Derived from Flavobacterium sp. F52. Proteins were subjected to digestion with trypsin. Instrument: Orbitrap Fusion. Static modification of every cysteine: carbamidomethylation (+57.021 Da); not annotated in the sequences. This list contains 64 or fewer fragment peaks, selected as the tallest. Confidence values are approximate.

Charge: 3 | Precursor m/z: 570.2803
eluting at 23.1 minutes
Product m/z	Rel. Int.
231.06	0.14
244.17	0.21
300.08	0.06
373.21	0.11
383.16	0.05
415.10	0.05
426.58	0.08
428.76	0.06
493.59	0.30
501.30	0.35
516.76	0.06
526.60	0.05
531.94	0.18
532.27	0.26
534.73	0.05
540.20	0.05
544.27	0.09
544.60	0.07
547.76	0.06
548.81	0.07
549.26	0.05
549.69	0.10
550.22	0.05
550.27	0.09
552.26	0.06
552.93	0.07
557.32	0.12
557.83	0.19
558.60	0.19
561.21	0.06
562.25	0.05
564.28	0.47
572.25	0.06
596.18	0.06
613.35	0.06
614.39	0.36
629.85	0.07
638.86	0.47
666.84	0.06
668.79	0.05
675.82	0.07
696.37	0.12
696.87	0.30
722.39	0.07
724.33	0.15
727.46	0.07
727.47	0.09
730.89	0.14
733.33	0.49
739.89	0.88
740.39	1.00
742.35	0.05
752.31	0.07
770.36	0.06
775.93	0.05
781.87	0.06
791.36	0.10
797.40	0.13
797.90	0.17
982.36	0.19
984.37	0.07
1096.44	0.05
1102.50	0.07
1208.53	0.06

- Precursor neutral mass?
  M = (m/z − 1.00728) × 3 = 1707.819 Da.

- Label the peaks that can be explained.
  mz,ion
740.39,y12++ isotope
739.89,y12++
733.33,b12++
638.86,y10++
564.28,precursor-H2O+++
614.39,y5
501.30,y4
493.59,y12+++
532.27,y13+++ isotope
244.17,y2
982.36,b8
531.94,y13+++
797.90,y13++ isotope
724.33,b12-H2O++
231.06,b2
730.89,y12-H2O++
797.40,y13++
696.37,y11++
557.32,y9++
373.21,y3
727.47,y6
548.81,y9-NH3++
629.85,y10-H2O++
428.76,y7++
781.87,b13++
300.08,b3-H2O
1208.53,b10
596.18,b5
415.10,b4-H2O

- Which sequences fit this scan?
  * DDSDYKEELLKEPK, 99%